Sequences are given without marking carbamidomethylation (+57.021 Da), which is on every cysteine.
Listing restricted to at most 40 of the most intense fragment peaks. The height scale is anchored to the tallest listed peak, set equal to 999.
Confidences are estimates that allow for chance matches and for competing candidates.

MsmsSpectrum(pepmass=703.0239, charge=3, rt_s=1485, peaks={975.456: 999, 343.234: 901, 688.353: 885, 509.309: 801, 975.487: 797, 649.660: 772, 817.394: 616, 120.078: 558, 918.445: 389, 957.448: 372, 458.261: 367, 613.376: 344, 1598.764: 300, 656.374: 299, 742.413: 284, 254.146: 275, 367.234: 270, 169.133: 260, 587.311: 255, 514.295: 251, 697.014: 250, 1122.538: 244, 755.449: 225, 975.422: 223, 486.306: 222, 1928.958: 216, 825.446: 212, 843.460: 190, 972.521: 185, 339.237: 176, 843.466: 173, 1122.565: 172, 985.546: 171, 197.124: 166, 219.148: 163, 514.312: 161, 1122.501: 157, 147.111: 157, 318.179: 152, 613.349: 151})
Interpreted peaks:
147.11 y1 +K
343.23 y3 +PV
458.26 y4 +D
587.31 y5 +E
688.35 y6 +T
817.39 y7 +E
918.45 y8 +T
975.46 y9 +G
1122.54 y10 +F
1598.76 y14
509.31 b6
656.37 b7 +F
755.45 b8 +V
985.55 b10 +ET
957.45 y9-H2O
697.01 parent-H2O+++
318.18 internal-GLF
367.23 internal-PVGL
613.38 internal-PVGLFV
120.08 immonium F
Plausible peptides:
  AAPVGLFVETFGTETEDPVK [confident]
Modifications: none | Formula: C96H147N21O32 | Error: -1.1 ppm | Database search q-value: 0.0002 | Measured neutral mass: 2106.050 Da

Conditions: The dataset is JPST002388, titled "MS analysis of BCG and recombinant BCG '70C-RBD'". Sample conditions: organism: Mycobacterium bovis BCG; medium: Sauton medium; extract: SDS-PAGE gel band, in-gel trypsin digest. The digestion used trypsin. The spectra were recorded on TripleTOF 5600.